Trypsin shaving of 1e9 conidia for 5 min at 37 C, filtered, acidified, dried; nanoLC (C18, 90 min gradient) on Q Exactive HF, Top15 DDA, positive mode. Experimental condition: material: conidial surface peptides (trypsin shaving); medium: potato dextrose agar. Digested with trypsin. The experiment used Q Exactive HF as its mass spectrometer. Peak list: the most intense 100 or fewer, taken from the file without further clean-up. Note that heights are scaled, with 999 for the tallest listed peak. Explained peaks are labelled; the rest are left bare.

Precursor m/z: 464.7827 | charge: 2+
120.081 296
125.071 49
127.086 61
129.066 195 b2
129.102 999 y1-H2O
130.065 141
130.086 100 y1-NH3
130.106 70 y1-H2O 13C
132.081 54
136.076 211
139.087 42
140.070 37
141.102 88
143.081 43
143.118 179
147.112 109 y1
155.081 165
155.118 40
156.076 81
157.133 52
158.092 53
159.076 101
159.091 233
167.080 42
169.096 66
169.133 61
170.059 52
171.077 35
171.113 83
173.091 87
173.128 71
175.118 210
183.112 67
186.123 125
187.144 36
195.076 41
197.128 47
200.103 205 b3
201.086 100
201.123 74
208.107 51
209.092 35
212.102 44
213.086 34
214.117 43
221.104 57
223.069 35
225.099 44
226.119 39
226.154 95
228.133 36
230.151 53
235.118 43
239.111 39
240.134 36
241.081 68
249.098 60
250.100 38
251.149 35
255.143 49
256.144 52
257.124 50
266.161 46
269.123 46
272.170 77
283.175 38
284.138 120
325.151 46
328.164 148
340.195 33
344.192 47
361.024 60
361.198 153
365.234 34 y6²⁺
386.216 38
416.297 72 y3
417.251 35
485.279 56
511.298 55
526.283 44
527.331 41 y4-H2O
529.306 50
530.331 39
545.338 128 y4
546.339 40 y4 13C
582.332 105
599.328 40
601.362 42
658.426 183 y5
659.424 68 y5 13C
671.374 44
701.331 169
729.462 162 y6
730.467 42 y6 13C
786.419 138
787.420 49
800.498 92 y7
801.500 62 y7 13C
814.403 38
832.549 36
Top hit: GAAALERLK
P(correct): 0.99
Theoretical neutral mass: 927.5502 Da
Matched intensity: 30%
Backbone bonds with an ion: 6 of 8
Precursor neutral mass: 927.551 Da
Residues whose order the peaks leave open: G1-A2, R7-L8